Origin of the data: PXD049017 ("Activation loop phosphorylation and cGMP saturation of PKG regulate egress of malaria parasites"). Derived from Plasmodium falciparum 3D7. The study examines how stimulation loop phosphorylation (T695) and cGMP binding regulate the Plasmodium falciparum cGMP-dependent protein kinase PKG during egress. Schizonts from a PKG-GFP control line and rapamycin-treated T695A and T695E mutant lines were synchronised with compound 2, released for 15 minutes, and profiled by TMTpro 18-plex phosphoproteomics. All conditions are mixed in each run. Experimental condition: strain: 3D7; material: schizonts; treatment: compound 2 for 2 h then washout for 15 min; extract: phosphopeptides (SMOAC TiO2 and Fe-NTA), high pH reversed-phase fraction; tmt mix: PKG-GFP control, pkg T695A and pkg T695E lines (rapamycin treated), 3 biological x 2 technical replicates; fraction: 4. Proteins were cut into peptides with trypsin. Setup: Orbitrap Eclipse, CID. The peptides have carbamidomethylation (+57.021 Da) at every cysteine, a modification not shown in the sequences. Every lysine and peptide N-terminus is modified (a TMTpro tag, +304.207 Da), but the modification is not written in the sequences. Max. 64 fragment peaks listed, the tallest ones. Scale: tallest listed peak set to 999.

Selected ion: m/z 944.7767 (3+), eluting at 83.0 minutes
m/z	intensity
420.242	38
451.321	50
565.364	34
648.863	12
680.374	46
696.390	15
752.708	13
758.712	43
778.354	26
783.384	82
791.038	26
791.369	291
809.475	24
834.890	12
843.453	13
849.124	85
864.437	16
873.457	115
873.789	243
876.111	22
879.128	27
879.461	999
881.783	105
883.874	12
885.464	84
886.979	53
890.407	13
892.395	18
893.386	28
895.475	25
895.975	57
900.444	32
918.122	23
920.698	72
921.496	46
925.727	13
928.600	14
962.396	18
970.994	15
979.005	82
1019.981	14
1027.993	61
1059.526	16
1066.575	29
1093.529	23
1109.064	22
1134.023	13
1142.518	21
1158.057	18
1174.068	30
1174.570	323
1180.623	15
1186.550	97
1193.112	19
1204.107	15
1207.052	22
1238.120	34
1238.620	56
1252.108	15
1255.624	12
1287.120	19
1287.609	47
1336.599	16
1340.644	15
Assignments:
mz,ion
451.32,y1 +K
778.35,y3 +CS(ph)
893.39,y4 +D
883.87,y8^2+
1207.05,y13^2+
420.24,b1 +D
696.39,b3 +IY
809.48,b4 +L
1066.58,b6 +QE
1180.62,b7 +N
1340.64,b8 +C
886.98,b9^2+ +K
1027.99,b11^2+ +S(ph)D
680.37,y3-H3PO4
962.40,y5-H3PO4
834.89,y8-H3PO4^2+
1019.98,y11-H3PO4^2+
1158.06,y13-H3PO4^2+
921.50,b10-H3PO4^2+
979.01,b11-H3PO4^2+
1142.52,b13-H3PO4^2+
Possible peptides:
1. DIYLQENCKS(ph)DCS(ph)K (firm)
Error: -0.4 ppm
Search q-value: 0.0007